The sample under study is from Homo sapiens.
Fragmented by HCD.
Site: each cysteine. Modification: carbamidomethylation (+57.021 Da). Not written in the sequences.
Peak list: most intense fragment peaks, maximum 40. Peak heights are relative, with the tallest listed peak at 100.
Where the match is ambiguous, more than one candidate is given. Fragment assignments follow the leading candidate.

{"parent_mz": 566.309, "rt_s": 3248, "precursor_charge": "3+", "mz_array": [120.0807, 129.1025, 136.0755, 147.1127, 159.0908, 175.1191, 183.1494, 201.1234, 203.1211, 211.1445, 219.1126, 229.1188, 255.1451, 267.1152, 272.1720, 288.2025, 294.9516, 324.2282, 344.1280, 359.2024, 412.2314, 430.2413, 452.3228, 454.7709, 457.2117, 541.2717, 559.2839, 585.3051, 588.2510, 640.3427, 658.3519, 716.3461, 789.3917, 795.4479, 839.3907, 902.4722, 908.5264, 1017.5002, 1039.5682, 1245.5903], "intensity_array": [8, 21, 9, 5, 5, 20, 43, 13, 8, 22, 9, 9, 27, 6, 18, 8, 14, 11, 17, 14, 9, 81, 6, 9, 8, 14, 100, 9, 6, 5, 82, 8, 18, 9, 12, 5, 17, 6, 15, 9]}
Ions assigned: [(175.12, "y1 +R"), (272.17, "y2 +P"), (359.20, "y3 +S"), (430.24, "y4 +A"), (559.28, "y5 +E"), (658.35, "y6 +V"), (789.39, "y7 +M"), (902.47, "y8 +L"), (1017.50, "y9 +D"), (1245.59, "y11 +PM"), (211.14, "b2 +PI"), (324.23, "b3 +L"), (452.32, "b4 +K"), (795.45, "b7 +PMD"), (908.53, "b8 +L"), (454.77, "b8(2+)"), (1039.57, "b9 +M"), (255.15, "y2-17"), (412.23, "y4-18"), (541.27, "y5-18"), (640.34, "y6-18"), (183.15, "a2"), (201.12, "int. DL-28"), (229.12, "int. DL"), (344.13, "int. PMD"), (457.21, "int. PMDL"), (588.25, "int. PMDLM")]
Putative peptide: PILKPMDLMVEASPR
Certainty: very high, 99%
Close rivals: n/a
Mods: none
Elemental formula: C75H129N19O21S2
Theoretical neutral mass: 1695.9052 Da
Explained intensity: 83%
Cleavages seen: 12 of 14
Organism: Homo sapiens
Order not shown by the fragments: P1-I2, P5-M6